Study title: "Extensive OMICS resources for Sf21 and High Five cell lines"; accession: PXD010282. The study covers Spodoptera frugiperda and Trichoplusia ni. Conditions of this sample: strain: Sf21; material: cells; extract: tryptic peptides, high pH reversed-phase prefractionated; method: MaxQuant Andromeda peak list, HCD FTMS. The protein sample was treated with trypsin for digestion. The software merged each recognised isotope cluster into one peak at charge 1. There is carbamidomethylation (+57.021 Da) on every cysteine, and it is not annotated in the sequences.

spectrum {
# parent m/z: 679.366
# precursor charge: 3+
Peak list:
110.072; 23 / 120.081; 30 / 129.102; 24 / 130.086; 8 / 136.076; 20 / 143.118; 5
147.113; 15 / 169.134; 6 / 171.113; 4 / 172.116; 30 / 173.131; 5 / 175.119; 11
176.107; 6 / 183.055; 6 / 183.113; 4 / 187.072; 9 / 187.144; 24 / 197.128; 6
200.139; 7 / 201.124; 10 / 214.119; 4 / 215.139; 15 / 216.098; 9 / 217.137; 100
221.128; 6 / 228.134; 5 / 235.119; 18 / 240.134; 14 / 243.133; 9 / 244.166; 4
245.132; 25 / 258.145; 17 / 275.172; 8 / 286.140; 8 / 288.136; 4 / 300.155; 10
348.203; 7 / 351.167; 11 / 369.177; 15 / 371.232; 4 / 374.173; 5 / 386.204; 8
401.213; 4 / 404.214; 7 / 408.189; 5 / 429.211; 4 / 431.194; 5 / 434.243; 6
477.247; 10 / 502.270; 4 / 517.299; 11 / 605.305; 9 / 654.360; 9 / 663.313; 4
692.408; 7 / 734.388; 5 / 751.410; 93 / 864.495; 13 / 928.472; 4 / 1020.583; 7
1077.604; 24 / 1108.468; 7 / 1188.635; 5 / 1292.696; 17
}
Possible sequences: {"MLEGVTISQGGVIPHIEQK": 0.99}
Modified residues: none
Formula: C89H150N24O28S
Monoisotopic mass: 2035.0772 Da
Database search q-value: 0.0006
Neutral mass: 2035.076 Da
Residues whose order the peaks leave open: M1-L2, V5-I7, S8-Q9, G11-V12
Interpreted peaks: a2 217.14, y6 751.41, b2 245.13, TI-CO internal 187.14, y10 1077.60, y1-H2O 129.10, immonium H 110.07, PH internal 235.12, y12 1292.70, y2-NH3 258.15, TI internal 215.14, y1 147.11, y7 864.50, y4 517.30, VT internal 201.12, PHIE internal 477.25, LEG internal 300.16, PHIEQ internal 605.31, LE internal 243.13, SQ internal 216.10, y5 654.36, EG internal 187.07, y3-H2O 386.20, EGV internal 286.14, y2 275.17, y1-NH3 130.09, IPH internal 348.20, y3 404.21, y9 1020.58, TI-H2O internal 197.13, b3 374.17, y11-NH3 1188.64, y6-NH3 734.39, b4 431.19, GVTI internal 371.23, VT-H2O internal 183.11, GGV internal 214.12